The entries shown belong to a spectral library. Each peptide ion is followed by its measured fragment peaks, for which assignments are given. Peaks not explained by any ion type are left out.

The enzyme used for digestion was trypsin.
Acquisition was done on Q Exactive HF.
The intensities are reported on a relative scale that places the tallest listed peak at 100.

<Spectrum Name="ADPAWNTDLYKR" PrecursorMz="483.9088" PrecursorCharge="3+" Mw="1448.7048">
<mass>136.076 141.102 159.076 159.092 169.097 175.119 185.092 187.071 213.086 216.100 230.129 258.124 286.186 292.166 301.128 303.214 331.122 355.175 449.254 466.277 469.222 579.361 694.389 795.432 891.466 892.449 909.479 1095.552 1166.585</mass>
<intensity>53 68 42 100 42 81 5 27 7 9 30 21 11 5 9 28 5 8 9 52 14 67 33 41 8 18 73 21 13</intensity>
<assignment>"immonium Y" "internal PA-CO" "a2" "immonium W" "internal PA" "y1" "internal DP-CO" "b2" "internal DP" "internal NT" "internal AW-CO" "internal AW" "y2-NH3" "internal YK" "internal WN" "y2" "internal NTD" "internal PAW" "y3-NH3" "y3" "internal PAWN" "y4" "y5" "y6" "y7-H2O" "y7-NH3" "y7" "y8" "y9"</assignment>
</Spectrum>
Match probability: 0.99

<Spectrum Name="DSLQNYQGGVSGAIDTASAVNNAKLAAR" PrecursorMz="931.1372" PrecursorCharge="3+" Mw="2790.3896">
<mass>136.076 175.071 175.119 185.056 203.066 216.098 242.149 243.108 246.156 298.139 316.148 317.193 329.183 406.171 426.199 430.276 444.207 514.301 540.246 558.252 558.365 629.409 704.287 721.314 743.451 840.474 857.495 865.461 956.559 1027.594 1097.597 1114.627 1185.655 1286.710 1401.741 1514.818 1642.872 1643.870 1729.913</mass>
<intensity>88 28 62 28 31 28 54 52 27 88 26 57 33 48 29 68 44 19 30 25 24 33 18 30 31 20 89 23 67 59 22 100 48 81 91 33 26 31 32</intensity>
<assignment>"immonium Y" "a2" "y1" "b2-H2O" "b2" "internal SGA" "internal LQ" "internal QN" "y2" "b3-H2O" "b3" "y3" "internal SLQ" "internal QNY" "b4-H2O" "y4" "b4" "y10²⁺" "b5-H2O" "b5" "y5" "y6" "b6-NH3" "b6" "y7" "y8-NH3" "y8" "y18²⁺" "y9" "y10" "y11-NH3" "y11" "y12" "y13" "y14" "y15" "y17" "y17 M+1" "y18"</assignment>
</Spectrum>
Match probability: 0.99

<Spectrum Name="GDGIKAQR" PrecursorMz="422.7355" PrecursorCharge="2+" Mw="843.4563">
<mass>173.055 175.119 230.077 303.177 374.213 485.289 502.311 672.412</mass>
<intensity>15 45 21 13 63 13 100 11</intensity>
<assignment>"b2" "y1" "b3" "y2" "y3" "y4-NH3" "y4" "y6"</assignment>
</Spectrum>
Match probability: 0.99

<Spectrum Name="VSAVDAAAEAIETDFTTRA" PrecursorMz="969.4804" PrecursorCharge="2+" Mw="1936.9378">
<mass>120.081 159.076 169.097 240.135 258.108 258.145 286.140 329.145 373.170 595.322 811.396 940.432 1053.511 1124.553 1253.597 1324.628 1395.687 1581.728</mass>
<intensity>57 36 100 95 62 60 69 40 39 98 60 78 64 60 91 68 39 48</intensity>
<assignment>"immonium F" "internal SA" "b2-H2O" "b3-H2O" "internal DAA" "b3" "internal AVD" "internal DAAA" "internal SAVD" "y5" "y7" "y8" "y9" "y10" "y11" "y12" "y13" "y15"</assignment>
</Spectrum>
Match probability: 0.99

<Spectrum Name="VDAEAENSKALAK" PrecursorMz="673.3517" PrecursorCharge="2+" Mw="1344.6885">
<mass>129.102 130.086 147.113 187.108 215.101 218.149 286.139 315.129 402.272 731.431 931.519</mass>
<intensity>100 19 37 26 69 16 28 12 20 12 29</intensity>
<assignment>"y1-H2O" "y1-NH3" "y1" "a2" "b2" "y2" "b3" "internal AEN" "y4" "y7" "y9"</assignment>
</Spectrum>
Match probability: 0.99